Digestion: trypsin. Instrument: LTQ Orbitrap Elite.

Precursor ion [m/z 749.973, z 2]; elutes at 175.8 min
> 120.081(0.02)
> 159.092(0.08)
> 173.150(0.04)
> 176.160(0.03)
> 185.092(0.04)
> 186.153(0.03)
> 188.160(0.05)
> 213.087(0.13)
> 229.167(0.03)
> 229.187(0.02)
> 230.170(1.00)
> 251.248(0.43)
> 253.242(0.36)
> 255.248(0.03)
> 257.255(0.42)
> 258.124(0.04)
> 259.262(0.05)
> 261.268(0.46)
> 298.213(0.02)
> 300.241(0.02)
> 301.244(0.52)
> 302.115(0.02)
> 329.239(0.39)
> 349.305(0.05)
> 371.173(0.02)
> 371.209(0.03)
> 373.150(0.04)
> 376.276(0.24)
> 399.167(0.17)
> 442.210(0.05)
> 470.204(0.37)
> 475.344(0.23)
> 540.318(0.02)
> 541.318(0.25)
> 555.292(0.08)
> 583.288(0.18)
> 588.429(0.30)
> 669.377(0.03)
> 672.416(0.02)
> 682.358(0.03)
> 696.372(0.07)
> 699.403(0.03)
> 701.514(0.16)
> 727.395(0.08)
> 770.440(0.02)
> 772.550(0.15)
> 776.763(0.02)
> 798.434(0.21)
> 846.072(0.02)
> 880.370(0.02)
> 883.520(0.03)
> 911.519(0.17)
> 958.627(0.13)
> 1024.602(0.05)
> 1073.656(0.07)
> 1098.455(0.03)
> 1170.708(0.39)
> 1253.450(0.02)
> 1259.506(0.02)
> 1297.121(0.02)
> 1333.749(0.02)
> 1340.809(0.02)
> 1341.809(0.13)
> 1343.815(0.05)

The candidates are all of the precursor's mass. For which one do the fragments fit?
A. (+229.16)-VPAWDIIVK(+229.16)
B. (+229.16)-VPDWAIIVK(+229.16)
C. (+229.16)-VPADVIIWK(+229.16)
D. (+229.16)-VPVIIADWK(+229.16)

Chosen: B ((+229.16)-VPDWAIIVK(+229.16)). Matched ions (b and y): 10 for A, 14 for B, 4 for C and 4 for D.

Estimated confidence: 0.99
Fragment matches:
376.276: y1
475.344: y2
588.429: y3
701.514: y4
772.550: y5
958.627: y6
1073.656: y7
1170.708: y8
329.239: b1
541.318: b3
727.395: b4
798.434: b5
911.519: b6
1024.602: b7
301.244: a1
699.403: a4
770.440: a5
883.520: a6
185.092: int PD-CO
213.087: int PD
258.124: int WA
298.213: int AII
302.115: int DW
371.209: int WAI
373.150: int DWA
399.167: int PDW
470.204: int PDWA
583.288: int PDWAI
696.372: int PDWAII
159.092: imm. W
230.170: whole tag